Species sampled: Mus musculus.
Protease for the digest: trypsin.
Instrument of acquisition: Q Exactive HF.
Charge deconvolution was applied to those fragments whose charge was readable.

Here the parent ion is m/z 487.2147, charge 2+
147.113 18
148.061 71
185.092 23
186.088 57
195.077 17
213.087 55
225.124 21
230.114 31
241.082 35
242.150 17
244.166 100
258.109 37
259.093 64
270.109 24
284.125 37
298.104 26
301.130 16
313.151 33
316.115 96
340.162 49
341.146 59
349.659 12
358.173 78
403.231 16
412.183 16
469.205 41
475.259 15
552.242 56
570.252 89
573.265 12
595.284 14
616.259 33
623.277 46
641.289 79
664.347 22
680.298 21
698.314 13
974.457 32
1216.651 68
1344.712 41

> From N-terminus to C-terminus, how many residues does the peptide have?
Its length is 10 residues.

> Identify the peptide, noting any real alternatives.
1) QTGAPDAGQE (very strong)

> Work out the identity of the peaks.
148.061 = y1 | 186.088 = internal-GQ | 213.087 = b2-NH3 | 230.114 = b2 | 258.109 = y2-H2O | 259.093 = y2-NH3 | 270.109 = b3-NH3 | 284.125 = internal-APD | 316.115 = y3-NH3 | 340.162 = b4-H2O | 341.146 = b4-NH3 | 358.173 = b4 | 469.205 = internal-PDAGQ | 552.242 = b6-H2O | 570.252 = b6 | 616.259 = y6 | 623.277 = b7-H2O | 641.289 = b7 | 680.298 = b8-H2O | 698.314 = b8

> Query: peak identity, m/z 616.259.
The peak at m/z 616.259 is the ion y6, which here means the last 6 residues (PDAGQE), charge 1+.